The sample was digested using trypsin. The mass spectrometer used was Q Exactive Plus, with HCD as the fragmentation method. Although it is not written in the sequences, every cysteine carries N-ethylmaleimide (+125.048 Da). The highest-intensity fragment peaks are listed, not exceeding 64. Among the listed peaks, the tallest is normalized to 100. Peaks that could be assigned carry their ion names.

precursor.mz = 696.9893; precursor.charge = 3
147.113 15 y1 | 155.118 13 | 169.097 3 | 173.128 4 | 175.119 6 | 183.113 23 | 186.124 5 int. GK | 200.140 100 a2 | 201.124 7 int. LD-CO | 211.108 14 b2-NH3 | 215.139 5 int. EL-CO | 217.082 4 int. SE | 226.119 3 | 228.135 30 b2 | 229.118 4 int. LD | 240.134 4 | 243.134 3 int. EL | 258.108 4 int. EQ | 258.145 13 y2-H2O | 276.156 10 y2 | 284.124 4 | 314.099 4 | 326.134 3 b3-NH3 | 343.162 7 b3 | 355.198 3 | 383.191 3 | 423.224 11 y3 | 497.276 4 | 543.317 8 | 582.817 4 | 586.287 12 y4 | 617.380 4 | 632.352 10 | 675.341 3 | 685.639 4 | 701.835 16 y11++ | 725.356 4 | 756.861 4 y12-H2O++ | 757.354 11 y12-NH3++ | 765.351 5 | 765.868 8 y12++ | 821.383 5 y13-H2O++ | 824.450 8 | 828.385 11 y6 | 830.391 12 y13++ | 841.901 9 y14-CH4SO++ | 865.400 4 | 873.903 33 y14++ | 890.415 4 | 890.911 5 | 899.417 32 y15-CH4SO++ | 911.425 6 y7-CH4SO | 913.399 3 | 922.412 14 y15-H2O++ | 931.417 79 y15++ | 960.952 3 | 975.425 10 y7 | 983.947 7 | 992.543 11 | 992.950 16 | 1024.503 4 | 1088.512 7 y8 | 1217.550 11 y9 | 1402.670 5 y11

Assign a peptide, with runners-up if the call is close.
1) NLDSEQGKELM[Oxidation]NQYFEK (0.99)

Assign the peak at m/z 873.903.
The m/z 873.903 peak is y14++, meaning the last 14 residues (SEQGKELMNQYFEK), charge 2+.

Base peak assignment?
At m/z 200.140: a2, corresponding to the first 2 residues (NL), charge 1+, minus CO.

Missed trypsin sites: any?
1 missed, following K8.